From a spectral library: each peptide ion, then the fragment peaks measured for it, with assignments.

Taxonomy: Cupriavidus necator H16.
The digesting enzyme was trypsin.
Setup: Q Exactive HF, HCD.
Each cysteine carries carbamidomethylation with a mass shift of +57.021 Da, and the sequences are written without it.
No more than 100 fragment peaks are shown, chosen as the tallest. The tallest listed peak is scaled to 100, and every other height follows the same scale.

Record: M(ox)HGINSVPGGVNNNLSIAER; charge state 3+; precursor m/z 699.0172
155.082; 11 <internal PG>
159.077; 4
175.119; 24 <y(1)>
204.134; 5
211.451; 4
212.067; 4
212.103; 32 <internal PGG>
221.103; 6 <b(2)-CH4SO>
229.093; 9 <internal NN>
243.109; 6
254.150; 6 <internal VPG>
276.167; 4
280.111; 4
283.177; 30
285.102; 22 <b(2)>
308.106; 4
311.171; 15 <internal VPGG>
319.639; 6 <b(6)-H2O^2>
320.132; 4 <b(6)-NH3^2>
328.644; 8 <b(6)^2>
340.125; 5
342.123; 7 <b(3)>
343.138; 4 <internal NNN>
347.102; 4
355.177; 7
355.667; 5
364.182; 5
375.199; 28 <y(3)>
408.188; 5
413.226; 5
425.215; 13 <internal PGGVN>
427.213; 6 <a(4)>
455.207; 18 <b(4)>
488.283; 19 <y(4)>
505.244; 4
522.229; 5
539.259; 9 <internal PGGVNN>
569.250; 21 <b(5)>
571.296; 4
574.273; 4
575.315; 69 <y(5)>
592.287; 4 <b(6)-CH4SO>
609.768; 4
617.325; 5
636.273; 9
638.271; 36 <b(6)-H2O>
646.326; 6
647.304; 5 <b(13)^2>
653.293; 7
653.826; 9
654.317; 5
656.281; 37 <b(6)>
661.844; 4 <y(13)-H2O^2>
662.337; 36 <y(13)-NH3^2>
666.810; 4
670.850; 100 <y(13)^2>
673.344; 16
688.399; 34 <y(6)>
690.367; 10
691.353; 15 <b(7)-CH4SO>
704.328; 4 <b(14)^2>
709.346; 12
718.374; 9
720.309; 4
727.356; 13 <a(7)>
731.326; 8
737.340; 79 <b(7)-H2O>
747.374; 4
749.355; 4
755.351; 59 <b(7)>
766.386; 7
785.416; 4 <y(7)-NH3>
802.442; 30 <y(7)>
819.860; 6
829.308; 3
831.460; 10
832.373; 9
899.459; 5 <y(8)-NH3>
904.378; 4
912.893; 10
916.486; 27 <y(8)>
966.445; 16 <b(10)>
1013.503; 18 <y(9)-NH3>
1017.454; 7
1030.529; 63 <y(9)>
1041.488; 9
1041.604; 11
1052.473; 4
1065.518; 7 <b(11)>
1104.485; 10
1129.604; 6 <y(10)>
1153.521; 6
1186.620; 7 <y(11)>
1218.526; 9
1226.613; 7 <y(12)-NH3>
1243.639; 17 <y(12)>
1306.642; 4
1323.667; 21 <y(13)-NH3>
1331.608; 4
1340.694; 51 <y(13)>
ID confidence: high

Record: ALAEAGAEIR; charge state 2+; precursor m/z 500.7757
70.030; 1
70.066; 10
72.082; 7
84.045; 1 <imm E-H2O>
84.081; 2
86.097; 46 <imm L/I>
88.040; 2
101.072; 1
102.055; 3 <imm E>
110.072; 2
129.103; 2
143.118; 2
147.113; 2
155.081; 3
157.134; 100 <a(2)>
158.093; 1 <y(1)-NH3>
171.113; 2
173.092; 15 <internal AE-CO>
175.119; 9 <y(1)>
183.077; 1 <internal AE-H2O>
183.149; 7
184.061; 1
185.129; 77 <b(2)>
201.087; 28 <internal AE>
211.145; 6
256.166; 22 <b(3)>
258.108; 2 <internal EAG>
271.177; 2 <y(2)-NH3>
272.124; 10 <internal AEA>
273.156; 1 <y(5)^2>
288.203; 17 <y(2)>
308.674; 1 <y(6)^2>
311.135; 2
314.171; 3 <internal LAE>
322.177; 1
329.145; 2 <internal AEAG>
340.187; 2
342.166; 1
343.161; 3
348.157; 1
357.213; 4 <a(4)>
367.198; 1 <b(4)-H2O>
373.195; 1 <y(7)^2>
385.208; 7 <b(4)>
399.709; 1 <y(8)-H2O^2>
411.225; 1
417.245; 6 <y(3)>
428.252; 1
470.248; 2
482.263; 1
488.283; 5 <y(4)>
545.305; 44 <y(5)>
551.284; 1
616.342; 65 <y(6)>
727.374; 4 <y(7)-H2O>
745.384; 33 <y(7)>
780.400; 1
798.413; 1 <y(8)-H2O>
816.421; 55 <y(8)>
ID confidence: high

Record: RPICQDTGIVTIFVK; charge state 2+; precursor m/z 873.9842
129.102; 23 <y(1)-H2O>
130.086; 19 <y(1)-NH3>
141.102; 3
147.113; 46 <y(1)>
157.108; 6
159.077; 3
169.097; 6
175.119; 3
183.113; 6 <internal VT-H2O>
187.144; 6 <internal TI-CO>
197.129; 3 <internal TI-H2O>
201.124; 4 <internal VT>
210.012; 5
215.139; 8 <internal TI>
219.149; 7 <internal FV-CO>
228.171; 6 <y(2)-H2O>
240.134; 4
246.181; 47 <y(2)>
247.144; 4 <internal FV>
254.162; 5 <b(2)>
261.160; 4 <internal IF>
296.196; 5
315.166; 3
361.172; 6
362.207; 7 <internal TIF>
367.246; 3 <b(3)>
373.172; 4
383.192; 3
393.249; 53 <y(3)>
426.197; 3
438.234; 3
444.208; 4
464.718; 7 <b(8)^2>
499.749; 4
506.334; 12 <y(4)>
507.264; 7
521.261; 27 <b(9)^2>
535.266; 3
535.769; 4
539.281; 3
557.294; 4
570.795; 31 <b(10)^2>
599.305; 6
603.309; 3
603.806; 4
607.381; 18 <y(5)>
610.320; 4
612.314; 100 <b(11)-H2O^2>
621.319; 58 <b(11)^2>
628.332; 6
654.860; 3
668.856; 38 <b(12)-H2O^2>
677.861; 8 <b(12)^2>
706.450; 6 <y(6)>
751.396; 12 <b(13)^2>
770.361; 21 <b(6)>
820.394; 8
821.397; 11
844.457; 5
844.960; 6
851.973; 3
852.470; 4
864.976; 17 <precursor-H2O^2>
865.474; 30 <precursor-NH3^2>
871.410; 5 <b(7)>
899.422; 5
928.430; 20 <b(8)>
933.478; 4
934.482; 8
977.605; 9 <y(9)>
994.845; 4
995.180; 4
1004.516; 9
1005.520; 16
1013.517; 4 <a(9)>
1041.515; 36 <b(9)>
1112.591; 7 <a(10)>
1117.598; 5
1118.600; 12
1140.584; 29 <b(10)>
1185.125; 3
1188.640; 5
1189.641; 13
1197.606; 6
1223.620; 28 <b(11)-H2O>
1241.630; 33 <b(11)>
1302.723; 4
1310.701; 3
1311.694; 3
1321.680; 4
1326.721; 15 <a(12)>
1336.697; 3 <b(12)-H2O>
1337.704; 3 <b(12)-H2O M+1>
1354.714; 38 <b(12)>
1473.789; 8 <a(13)>
1501.784; 29 <b(13)>
1572.857; 7 <y(14)-H2O>
1590.846; 3 <y(14)>
1600.853; 17 <b(14)>
1618.870; 3
ID confidence: high